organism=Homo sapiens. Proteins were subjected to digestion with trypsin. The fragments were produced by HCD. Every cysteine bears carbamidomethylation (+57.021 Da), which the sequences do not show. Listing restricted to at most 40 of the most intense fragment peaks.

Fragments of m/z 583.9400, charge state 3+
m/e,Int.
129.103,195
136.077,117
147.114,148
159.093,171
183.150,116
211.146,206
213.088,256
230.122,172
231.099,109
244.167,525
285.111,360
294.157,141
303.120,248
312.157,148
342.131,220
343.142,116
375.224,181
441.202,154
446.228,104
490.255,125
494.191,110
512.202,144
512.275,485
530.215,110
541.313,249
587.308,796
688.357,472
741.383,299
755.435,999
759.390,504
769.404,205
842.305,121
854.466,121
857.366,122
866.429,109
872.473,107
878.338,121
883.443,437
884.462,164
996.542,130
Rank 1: (+42.01)-KEETSTCIATPDVEK
Est. probability: 90%
Modified residues: acetylation on the N-terminus; Formula: C72H120N18O30S; Calculated monoisotopic mass: 1748.8138 Da; Source protein: PHD finger protein 20-like protein 1 (PHF20L1, A8MW92); Location: 215-229; Precursor neutral mass: 1748.798 Da; Order not shown by the fragments: K1-C7, V13-E14
Peak assignments: 129.103 y1-H2O | 147.114 y1 | 294.157 y5++ | 312.157 internal-PDV | 375.224 y3 | 441.202 internal-PDVE | 490.255 y4 | 587.308 y5 | 688.357 y6 | 741.383 y7-H2O | 759.390 y7 | 854.466 y8-H2O | 872.473 y8